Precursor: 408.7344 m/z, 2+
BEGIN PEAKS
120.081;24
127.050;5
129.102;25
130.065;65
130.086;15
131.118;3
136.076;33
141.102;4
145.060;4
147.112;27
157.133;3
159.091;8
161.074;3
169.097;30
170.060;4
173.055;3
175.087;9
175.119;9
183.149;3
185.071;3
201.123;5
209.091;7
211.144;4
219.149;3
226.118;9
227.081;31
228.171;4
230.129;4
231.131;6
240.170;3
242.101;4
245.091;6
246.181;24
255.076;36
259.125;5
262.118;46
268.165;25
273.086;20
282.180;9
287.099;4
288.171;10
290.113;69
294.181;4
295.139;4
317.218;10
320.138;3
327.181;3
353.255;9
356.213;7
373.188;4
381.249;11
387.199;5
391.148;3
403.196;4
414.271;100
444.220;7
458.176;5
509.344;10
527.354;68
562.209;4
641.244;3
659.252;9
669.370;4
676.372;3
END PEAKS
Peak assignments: y1 +K at 147.11, y2 +V at 246.18, y3 +A at 317.22, y4 +P at 414.27, y5 +I at 527.35, b2 +SW[Oxidation] at 290.11, b3 +I at 403.20, y1-18 at 129.10, y1-17 at 130.09, y2-18 at 228.17, a2 at 262.12, internal PA-28 at 141.10, internal PA at 169.10, internal IP-28 at 183.15, internal IP at 211.14, internal PAV at 268.17, internal IPA at 282.18, internal IPAV at 381.25, immonium W at 159.09
What it could be:
* SW[Oxidation]IPAVK [0.75]

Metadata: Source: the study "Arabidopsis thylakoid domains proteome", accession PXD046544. The sample was obtained from Arabidopsis thaliana. Recorded for this sample: strain: Col-0; genotype: wild type; material: thylakoid grana fraction. The digest was prepared with trypsin. Spectra from Q Exactive, fragmentation method HCD.